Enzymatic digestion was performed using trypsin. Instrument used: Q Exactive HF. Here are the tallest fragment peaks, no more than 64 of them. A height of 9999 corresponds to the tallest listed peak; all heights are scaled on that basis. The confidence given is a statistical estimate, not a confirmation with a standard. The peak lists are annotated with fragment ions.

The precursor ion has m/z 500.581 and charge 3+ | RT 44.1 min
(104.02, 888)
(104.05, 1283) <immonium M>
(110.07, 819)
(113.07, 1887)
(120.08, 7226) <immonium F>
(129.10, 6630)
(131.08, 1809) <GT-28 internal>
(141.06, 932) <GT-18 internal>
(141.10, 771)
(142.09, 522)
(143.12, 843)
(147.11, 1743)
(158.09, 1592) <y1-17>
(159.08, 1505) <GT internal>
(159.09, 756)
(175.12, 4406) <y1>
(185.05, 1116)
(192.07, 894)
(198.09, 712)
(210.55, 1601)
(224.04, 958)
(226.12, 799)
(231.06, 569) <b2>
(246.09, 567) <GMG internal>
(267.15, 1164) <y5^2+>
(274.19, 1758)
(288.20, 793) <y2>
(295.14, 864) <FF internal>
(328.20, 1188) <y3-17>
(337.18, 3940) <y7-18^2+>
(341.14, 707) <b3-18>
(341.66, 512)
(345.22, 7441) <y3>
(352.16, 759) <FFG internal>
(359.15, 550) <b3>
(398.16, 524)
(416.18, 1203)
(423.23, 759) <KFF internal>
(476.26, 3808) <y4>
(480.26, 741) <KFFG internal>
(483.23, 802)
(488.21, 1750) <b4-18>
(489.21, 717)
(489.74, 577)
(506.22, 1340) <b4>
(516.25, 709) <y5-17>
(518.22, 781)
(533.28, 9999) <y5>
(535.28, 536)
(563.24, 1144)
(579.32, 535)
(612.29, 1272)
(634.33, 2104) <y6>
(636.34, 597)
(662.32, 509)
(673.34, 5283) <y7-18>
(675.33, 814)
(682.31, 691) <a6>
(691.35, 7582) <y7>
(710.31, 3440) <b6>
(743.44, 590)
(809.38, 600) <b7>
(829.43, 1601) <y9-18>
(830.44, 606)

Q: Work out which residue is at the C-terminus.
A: R = arginine.

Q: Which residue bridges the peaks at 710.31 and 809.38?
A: They sit 99.07 apart, and that matches valine (V) (residue mass 99.07).

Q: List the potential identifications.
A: DDKFFGVGTGMGLR, probability 0.99

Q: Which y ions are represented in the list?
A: y1, y2, y3, y4, y5, y6 and y7.

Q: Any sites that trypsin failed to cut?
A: 1, on the C-terminal side of K3.